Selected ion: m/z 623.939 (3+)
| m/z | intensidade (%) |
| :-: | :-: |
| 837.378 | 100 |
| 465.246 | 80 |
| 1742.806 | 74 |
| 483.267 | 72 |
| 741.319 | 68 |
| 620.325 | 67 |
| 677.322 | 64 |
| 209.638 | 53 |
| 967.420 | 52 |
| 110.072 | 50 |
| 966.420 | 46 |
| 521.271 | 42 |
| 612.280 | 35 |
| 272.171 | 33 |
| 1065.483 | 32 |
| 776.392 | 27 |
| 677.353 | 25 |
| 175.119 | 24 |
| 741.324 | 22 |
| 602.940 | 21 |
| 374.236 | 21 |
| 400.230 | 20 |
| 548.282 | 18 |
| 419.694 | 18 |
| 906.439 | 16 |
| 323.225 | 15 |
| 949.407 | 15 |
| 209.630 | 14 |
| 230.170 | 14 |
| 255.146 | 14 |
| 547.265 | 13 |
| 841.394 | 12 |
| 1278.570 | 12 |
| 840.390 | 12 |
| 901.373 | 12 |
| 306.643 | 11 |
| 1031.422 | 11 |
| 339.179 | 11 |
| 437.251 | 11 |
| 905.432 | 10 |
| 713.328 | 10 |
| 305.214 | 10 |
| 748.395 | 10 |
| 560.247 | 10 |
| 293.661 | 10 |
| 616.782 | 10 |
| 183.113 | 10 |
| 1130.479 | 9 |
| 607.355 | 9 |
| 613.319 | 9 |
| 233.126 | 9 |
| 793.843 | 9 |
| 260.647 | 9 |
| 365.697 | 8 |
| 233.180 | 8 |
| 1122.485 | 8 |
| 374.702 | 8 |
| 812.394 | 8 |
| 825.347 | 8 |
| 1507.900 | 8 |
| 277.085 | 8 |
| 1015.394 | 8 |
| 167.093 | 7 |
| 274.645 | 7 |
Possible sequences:
  [TMTpro]-C[Carbamidomethyl]M[Oxidation]EVEC[Carbamidomethyl]GHM[Oxidation]QPR (prob. 0.99)
Formula: C67[13C]7H121N21[15N]2O25S4; Matched intensity: 58%; Cleavages seen: 9 of 11; From protein: Complement C5 (C5, A0A9F5J254); Residues: 1532-1543; Measured neutral mass: 1868.795 Da
Fragment matches:
m/z 110.072: imm H
m/z 175.119: y1
m/z 255.146: y2-NH3
m/z 272.171: y2
m/z 305.214: whole tag
m/z 400.230: y3
m/z 437.251: a1
m/z 465.246: b1
m/z 483.267: y4-CH4SO
m/z 547.265: y4
m/z 548.282: b2-CH4SO
m/z 612.280: b2
m/z 620.325: y5-CH4SO
m/z 677.322: b3-CH4SO
m/z 713.328: a3
m/z 741.324: b3
m/z 776.392: b4-CH4SO
m/z 812.394: a4
m/z 837.378: y7-CH4SO
m/z 840.390: b4
m/z 841.394: b4 isotope
m/z 901.373: y7
m/z 905.432: b5-CH4SO
m/z 966.420: y8-CH4SO
m/z 967.420: y8-CH4SO isotope
m/z 1065.483: y9-CH4SO
m/z 1122.485: b7-CH4SO

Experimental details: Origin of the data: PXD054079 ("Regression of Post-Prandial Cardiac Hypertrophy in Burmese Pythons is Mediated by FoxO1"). Sample: Python bivittatus. The sample was digested using trypsin. Acquired on Q Exactive HF-X. Fragment peaks have been charge-reduced to 1+ wherever their charge could be determined.